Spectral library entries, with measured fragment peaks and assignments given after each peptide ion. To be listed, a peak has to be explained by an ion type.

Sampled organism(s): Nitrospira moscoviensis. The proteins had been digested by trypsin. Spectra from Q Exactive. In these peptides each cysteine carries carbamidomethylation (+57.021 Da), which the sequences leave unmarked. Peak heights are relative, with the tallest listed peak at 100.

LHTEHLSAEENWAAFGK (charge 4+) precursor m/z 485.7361
147.112 24 y1
159.091 100 W immonium
186.122 13 y2-H2O
204.133 52 y2
223.154 10 a2
251.149 34 b2
309.652 6 b5++
331.667 8 y6-NH3++
351.202 33 y3
368.156 8 internal HTE
373.135 6 internal EEN
400.705 14 b7-H2O++
409.710 10 b7++
422.237 41 y4
436.223 5 b8-H2O++
481.241 8 b4
493.275 27 y5
509.750 10 b9++
574.271 7 b10++
618.301 11 b5
731.379 6 b6
Certainty: 99%